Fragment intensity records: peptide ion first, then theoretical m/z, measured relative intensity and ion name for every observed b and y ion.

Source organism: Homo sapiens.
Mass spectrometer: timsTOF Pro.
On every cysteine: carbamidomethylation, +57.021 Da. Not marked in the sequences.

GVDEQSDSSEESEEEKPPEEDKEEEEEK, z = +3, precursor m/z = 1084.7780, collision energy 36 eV
401.167 / 0.34 <b_4>
529.225 / 1.00 <b_5>
744.323 / 0.99 <y_12^2+>
872.892 / 0.53 <y_14^2+>
905.348 / 0.14 <b_9>
1166.957 / 0.55 <b_21^2+>
1218.009 / 0.88 <y_20^2+>
1261.525 / 0.48 <y_21^2+>
1362.554 / 0.32 <y_23^2+>
1426.584 / 0.66 <y_24^2+>

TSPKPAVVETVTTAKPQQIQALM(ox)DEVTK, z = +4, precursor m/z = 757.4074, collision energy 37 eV
248.160 / 0.38 <y_2>
286.140 / 0.27 <b_3>
369.671 / 0.39 <y_6^2+>
414.235 / 0.14 <b_4>
426.213 / 0.42 <y_7^2+>
476.271 / 0.49 <y_4>
555.314 / 0.06 <b_11^2+>
582.325 / 0.15 <b_6>
591.298 / 0.29 <y_5>
681.393 / 0.30 <b_7>
691.880 / 0.27 <b_14^2+>
738.334 / 0.27 <y_6>
758.887 / 1.00 <y_13^2+>
780.461 / 0.29 <b_8>
804.454 / 0.18 <b_16^2+>
822.935 / 0.37 <y_14^2+>
858.453 / 0.26 <y_15^2+>
908.977 / 0.14 <y_16^2+>
922.455 / 0.18 <y_8>
959.501 / 0.24 <y_17^2+>
989.054 / 0.43 <b_19^2+>
1009.035 / 0.30 <y_18^2+>
1010.552 / 0.13 <b_10>
1050.514 / 0.23 <y_9>
1059.559 / 0.34 <y_19^2+>
1088.602 / 0.06 <b_21^2+>
1124.080 / 0.29 <y_20^2+>
1163.598 / 0.17 <y_10>
1340.697 / 0.23 <b_25^2+>
1516.768 / 0.22 <y_13>

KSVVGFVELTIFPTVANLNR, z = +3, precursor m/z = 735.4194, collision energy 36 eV
402.246 / 0.36 <y_3>
414.271 / 0.32 <b_4>
423.740 / 0.57 <b_8^2+>
442.751 / 0.58 <y_8^2+>
516.285 / 0.52 <y_9^2+>
516.289 / 0.50 <y_4>
530.805 / 0.57 <b_10^2+>
587.326 / 0.79 <y_5>
587.348 / 0.47 <b_11^2+>
618.361 / 0.30 <b_6>
686.394 / 0.35 <y_6>
709.408 / 0.09 <b_13^2+>
717.429 / 0.51 <b_7>
787.442 / 0.46 <y_7>
846.472 / 0.20 <b_8>
884.495 / 1.00 <y_8>
959.556 / 0.28 <b_9>
1031.563 / 0.20 <y_9>
1060.604 / 0.30 <b_10>
1173.688 / 0.16 <b_11>

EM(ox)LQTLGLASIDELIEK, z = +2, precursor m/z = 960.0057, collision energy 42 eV
276.155 / 0.73 <y_2>
277.085 / 0.78 <b_2>
389.239 / 0.34 <y_3>
390.169 / 0.87 <b_3>
502.324 / 0.55 <y_4>
518.228 / 0.46 <b_4>
619.276 / 0.66 <b_5>
631.366 / 0.51 <y_5>
732.360 / 0.47 <b_6>
746.393 / 0.30 <y_6>
789.381 / 0.49 <b_7>
859.477 / 0.62 <y_7>
902.465 / 0.40 <b_8>
946.509 / 0.39 <y_8>
973.502 / 0.21 <b_9>
1017.546 / 0.22 <y_9>
1130.630 / 0.33 <y_10>
1173.618 / 0.38 <b_11>
1187.652 / 1.00 <y_11>
1300.736 / 0.34 <y_12>
1401.784 / 0.46 <y_13>
1529.842 / 0.29 <y_14>